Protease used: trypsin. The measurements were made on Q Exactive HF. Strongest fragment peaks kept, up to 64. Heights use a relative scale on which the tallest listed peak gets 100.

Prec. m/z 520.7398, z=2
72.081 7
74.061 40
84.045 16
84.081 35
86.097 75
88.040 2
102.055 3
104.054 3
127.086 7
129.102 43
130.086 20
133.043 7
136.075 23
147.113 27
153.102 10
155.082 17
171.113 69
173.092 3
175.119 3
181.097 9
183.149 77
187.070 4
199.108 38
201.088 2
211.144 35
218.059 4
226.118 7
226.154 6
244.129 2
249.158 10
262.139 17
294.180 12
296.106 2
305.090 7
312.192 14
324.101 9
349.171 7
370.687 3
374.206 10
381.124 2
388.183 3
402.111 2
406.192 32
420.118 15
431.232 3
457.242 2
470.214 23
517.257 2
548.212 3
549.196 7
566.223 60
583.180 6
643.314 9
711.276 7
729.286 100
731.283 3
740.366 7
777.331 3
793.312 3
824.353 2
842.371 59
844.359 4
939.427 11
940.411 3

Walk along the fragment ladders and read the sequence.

The precursor at m/z 520.7398 with charge 2+ has a neutral mass of 1039.465 Da.

Series: y; read from: C-terminus; start: water plus a proton (19.018):
y1 147.113: +128.095 = K
y2 262.139: +115.026 = D
y3 349.171: +87.032 = S
y4 406.192: +57.021 = G
y5 566.223: +160.031 = C(+57.02)
y6 729.286: +163.063 = Y
y7 842.371: +113.085 = L/I
y8 939.427: +97.056 = P
From the final y ion to the full peptide (MH+): 101.05 = T

b ions in order from the N-terminus, measured from a proton (1.007):
b2 199.108: +198.101 = tentatively P + T, order unknown
b3 312.192: +113.084 = L/I

The peptide TPLYC[Carbamidomethyl]GSDK is the match, with a theoretical mass of 1039.464 Da. These steps cannot tell L from I.

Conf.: near certain
Peak annotations: y6+ at 729.286, int PL-CO at 183.149, immonium L/I at 86.097, a2+ at 171.113, y5+ at 566.223, y7+ at 842.371, y1-H2O+ at 129.102, a1+ at 74.061, b2+ at 199.108, int PL at 211.144, immonium K-NH3 at 84.081, y4+ at 406.192, y1+ at 147.113, immonium Y at 136.075, y8++ at 470.214, y1-NH3+ at 130.086, y2+ at 262.139, int C[Carbamidomethyl]GSD at 420.118, b3+ at 312.192, b3-H2O+ at 294.180, y8+ at 939.427, int PLY at 374.206, b2-H2O+ at 181.097, int YC[Carbamidomethyl] at 324.101, y3+ at 349.171, int C[Carbamidomethyl]GS at 305.090, y5-NH3+ at 549.196, y6-H2O+ at 711.276, immonium C(cam) at 133.043, int C[Carbamidomethyl]G at 218.059, y5-H2O+ at 548.212, y4-H2O+ at 388.183, int YC[Carbamidomethyl]G at 381.124, y7-H2O+ at 824.353, b4-H2O+ at 457.242, int YC[Carbamidomethyl]-CO at 296.106, y2-H2O+ at 244.129, immonium D at 88.040